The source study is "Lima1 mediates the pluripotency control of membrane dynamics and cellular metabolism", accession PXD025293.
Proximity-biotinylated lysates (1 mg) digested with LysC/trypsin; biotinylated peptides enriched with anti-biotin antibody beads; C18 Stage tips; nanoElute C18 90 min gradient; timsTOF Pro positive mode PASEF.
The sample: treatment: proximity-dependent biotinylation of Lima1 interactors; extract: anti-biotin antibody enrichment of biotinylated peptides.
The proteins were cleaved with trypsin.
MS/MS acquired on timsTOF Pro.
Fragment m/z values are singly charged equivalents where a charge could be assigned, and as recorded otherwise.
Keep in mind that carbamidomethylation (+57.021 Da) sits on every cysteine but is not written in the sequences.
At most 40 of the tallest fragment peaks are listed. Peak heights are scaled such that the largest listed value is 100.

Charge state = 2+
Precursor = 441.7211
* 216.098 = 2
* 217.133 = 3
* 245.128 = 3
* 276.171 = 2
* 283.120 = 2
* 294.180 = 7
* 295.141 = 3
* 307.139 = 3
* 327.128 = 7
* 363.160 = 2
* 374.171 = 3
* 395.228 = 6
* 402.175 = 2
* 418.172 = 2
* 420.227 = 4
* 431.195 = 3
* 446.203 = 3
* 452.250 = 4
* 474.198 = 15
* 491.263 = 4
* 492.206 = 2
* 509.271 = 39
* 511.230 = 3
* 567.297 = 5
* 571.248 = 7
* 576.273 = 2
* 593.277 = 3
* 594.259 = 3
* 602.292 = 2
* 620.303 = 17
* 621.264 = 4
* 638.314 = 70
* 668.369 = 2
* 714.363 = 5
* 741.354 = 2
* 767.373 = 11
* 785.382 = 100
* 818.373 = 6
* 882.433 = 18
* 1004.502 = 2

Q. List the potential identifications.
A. PFEGGTFK 99%

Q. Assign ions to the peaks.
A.
- internal GGT, 216.10
- a_2, 217.13
- b_2, 245.13
- y_2-H2O, 276.17
- y_2, 294.18
- b_3, 374.17
- y_3, 395.23
- b_4, 431.20
- y_4, 452.25
- y_5-H2O, 491.26
- y_5, 509.27
- b_6-H2O, 571.25
- y_6-H2O, 620.30
- y_6, 638.31
- y_7-H2O, 767.37
- y_7, 785.38
- prec, 882.43

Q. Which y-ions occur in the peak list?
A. y2, y3, y4, y5, y6 and y7.

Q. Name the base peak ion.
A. Peak at m/z 785.382, assigned y_7: the last 7 residues (FEGGTFK), charge 1+.